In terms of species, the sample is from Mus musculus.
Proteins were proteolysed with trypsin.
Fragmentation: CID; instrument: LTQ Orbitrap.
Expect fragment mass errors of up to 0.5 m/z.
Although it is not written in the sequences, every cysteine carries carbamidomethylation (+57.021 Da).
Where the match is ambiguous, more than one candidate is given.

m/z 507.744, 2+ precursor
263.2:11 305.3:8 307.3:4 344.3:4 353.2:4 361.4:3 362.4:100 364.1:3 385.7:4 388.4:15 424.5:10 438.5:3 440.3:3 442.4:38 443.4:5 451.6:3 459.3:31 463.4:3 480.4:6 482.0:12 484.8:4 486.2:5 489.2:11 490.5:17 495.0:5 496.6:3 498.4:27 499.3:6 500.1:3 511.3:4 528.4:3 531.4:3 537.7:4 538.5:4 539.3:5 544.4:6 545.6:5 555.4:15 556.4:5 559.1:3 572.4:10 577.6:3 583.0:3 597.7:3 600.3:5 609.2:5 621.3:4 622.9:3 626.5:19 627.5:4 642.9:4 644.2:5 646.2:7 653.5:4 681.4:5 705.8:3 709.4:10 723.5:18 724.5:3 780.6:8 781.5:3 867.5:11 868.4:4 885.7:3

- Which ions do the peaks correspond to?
  388.4: y4; 459.3: y5 +A; 653.5: y7-17; 723.5: y8-18; 362.4: y8-18^2+; 442.4: b5-17 or y5-17

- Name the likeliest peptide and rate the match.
  GTDANPAPGSK
Probability correct: 90%
Also possible: n/a

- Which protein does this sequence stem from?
  Extracellular matrix protein 1 (Ecm1, Q61508), residues 547 to 557 (not unique: other genes encoding it, 2).

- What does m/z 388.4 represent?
  Ion: y4. m/z: 388.4. Corresponds to the last 4 residues (PGSK), charge 1+.

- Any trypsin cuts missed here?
  No site was missed.

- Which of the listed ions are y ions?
  y4 and y5.